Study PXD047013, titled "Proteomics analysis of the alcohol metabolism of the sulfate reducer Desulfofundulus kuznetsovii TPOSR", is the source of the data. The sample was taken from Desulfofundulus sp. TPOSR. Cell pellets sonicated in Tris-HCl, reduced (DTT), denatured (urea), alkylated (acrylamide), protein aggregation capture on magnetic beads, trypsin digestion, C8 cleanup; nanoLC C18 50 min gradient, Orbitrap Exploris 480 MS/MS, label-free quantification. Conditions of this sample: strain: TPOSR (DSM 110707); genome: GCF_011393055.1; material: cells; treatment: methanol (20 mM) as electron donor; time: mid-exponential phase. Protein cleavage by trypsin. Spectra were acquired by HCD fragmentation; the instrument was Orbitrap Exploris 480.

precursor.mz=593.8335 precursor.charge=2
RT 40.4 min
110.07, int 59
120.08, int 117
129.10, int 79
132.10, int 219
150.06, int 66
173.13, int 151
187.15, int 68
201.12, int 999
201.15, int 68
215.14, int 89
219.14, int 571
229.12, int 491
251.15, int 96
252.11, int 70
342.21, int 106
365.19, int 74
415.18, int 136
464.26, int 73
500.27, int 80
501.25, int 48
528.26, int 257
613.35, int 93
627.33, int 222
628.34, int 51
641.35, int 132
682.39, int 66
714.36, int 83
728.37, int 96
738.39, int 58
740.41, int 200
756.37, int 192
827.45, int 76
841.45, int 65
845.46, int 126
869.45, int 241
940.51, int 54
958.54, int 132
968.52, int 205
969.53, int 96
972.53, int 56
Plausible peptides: {"DLLYNHLVSL": "99%"}
Mods: none; Elemental formula: C55H87N13O16; Theoretical neutral mass: 1185.6394 Da; Error: +11.0 ppm; Explained intensity: 70%; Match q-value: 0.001; Observed mass: 1185.652 Da
Ions assigned: [(132.10, "y1+"), (219.14, "y2+"), (682.39, "y6+"), (845.46, "y7+"), (958.54, "y8+"), (229.12, "b2+"), (342.21, "b3+"), (756.37, "b6+"), (869.45, "b7+"), (968.52, "b8+"), (827.45, "y7-H2O+"), (201.12, "a2+"), (728.37, "a6+"), (251.15, "internal HL"), (252.11, "internal NH"), (365.19, "internal NHL"), (415.18, "internal YNH"), (464.26, "internal NHLV"), (528.26, "internal LYNH"), (110.07, "H immonium")]